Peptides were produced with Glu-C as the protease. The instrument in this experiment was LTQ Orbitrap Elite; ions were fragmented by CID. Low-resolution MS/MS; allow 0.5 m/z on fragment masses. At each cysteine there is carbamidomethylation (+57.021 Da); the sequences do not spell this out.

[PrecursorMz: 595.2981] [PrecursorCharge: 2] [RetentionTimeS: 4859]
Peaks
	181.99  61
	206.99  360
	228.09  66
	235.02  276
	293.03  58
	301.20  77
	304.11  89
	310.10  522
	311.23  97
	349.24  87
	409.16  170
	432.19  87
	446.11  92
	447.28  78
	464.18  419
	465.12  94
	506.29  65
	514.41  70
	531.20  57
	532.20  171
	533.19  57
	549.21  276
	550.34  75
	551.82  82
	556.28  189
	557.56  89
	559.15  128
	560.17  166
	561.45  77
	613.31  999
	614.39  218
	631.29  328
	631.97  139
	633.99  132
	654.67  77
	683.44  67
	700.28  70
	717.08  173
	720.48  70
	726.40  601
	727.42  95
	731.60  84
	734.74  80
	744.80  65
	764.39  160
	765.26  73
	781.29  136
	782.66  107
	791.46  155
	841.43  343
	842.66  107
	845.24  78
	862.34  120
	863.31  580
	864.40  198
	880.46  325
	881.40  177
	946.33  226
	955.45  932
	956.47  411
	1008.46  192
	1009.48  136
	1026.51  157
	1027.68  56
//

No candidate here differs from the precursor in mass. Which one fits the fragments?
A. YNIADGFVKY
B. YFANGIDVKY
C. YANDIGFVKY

Select C (YANDIGFVKY).

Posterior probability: 99%
Fragment matches:
- y5, 613.31
- y8, 955.45
- y6, 726.40
- y2, 310.10
- b4, 464.18
- y8 isotope, 956.47
- a2, 206.99
- y7, 841.43
- b8, 880.46
- b2, 235.02
- a5, 549.21
- y5 isotope, 614.39
- b9, 1008.46
- y4, 556.28
- b8 isotope, 881.40
- y3, 409.16
- b5-NH3, 560.17
- b7-NH3, 764.39
- y9, 1026.51
- b7, 781.29
- b5-H2O, 559.15
- b8-H2O, 862.34
- y6 isotope, 727.42
- b4 isotope, 465.12
- b4-H2O, 446.11
- b3, 349.24
- b7-NH3 isotope, 765.26
- y1, 181.99
- y2-NH3, 293.03
- y9 isotope, 1027.68